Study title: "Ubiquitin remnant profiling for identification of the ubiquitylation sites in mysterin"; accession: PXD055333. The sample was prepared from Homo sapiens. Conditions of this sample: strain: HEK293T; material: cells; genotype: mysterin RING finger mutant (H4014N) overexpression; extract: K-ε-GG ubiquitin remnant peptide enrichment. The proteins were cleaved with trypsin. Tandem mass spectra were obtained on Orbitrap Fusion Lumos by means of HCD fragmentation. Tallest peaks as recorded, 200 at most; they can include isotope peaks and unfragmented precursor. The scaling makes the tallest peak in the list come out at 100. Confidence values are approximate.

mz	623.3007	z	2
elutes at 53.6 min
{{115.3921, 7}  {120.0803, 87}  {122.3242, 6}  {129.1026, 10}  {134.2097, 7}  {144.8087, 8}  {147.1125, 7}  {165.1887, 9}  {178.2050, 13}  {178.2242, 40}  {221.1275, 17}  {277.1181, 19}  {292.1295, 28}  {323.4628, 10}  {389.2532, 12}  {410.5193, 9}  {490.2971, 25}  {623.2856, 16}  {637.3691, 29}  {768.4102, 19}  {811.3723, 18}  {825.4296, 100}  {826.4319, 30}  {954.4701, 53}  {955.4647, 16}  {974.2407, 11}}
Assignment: SGFEGMFTK(gg)K (98%)
Modifications: a diglycine remnant of ubiquitin on K9; Error: +0.7 ppm; Bond coverage: 7 of 9; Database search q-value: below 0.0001; Taxon: Homo sapiens; Precursor neutral mass: 1244.587 Da; Residues the ladder does not order: S1-F3
Ions assigned: y6 = 825.4296; F immonium = 120.0803; y7 = 954.4701; y6 13C = 826.4319; y4 = 637.3691; b3 = 292.1295; y3 = 490.2971; int(FE) = 277.1181; y5 = 768.4102; y2 = 389.2532; y1-H2O = 129.1026; y1 = 147.1125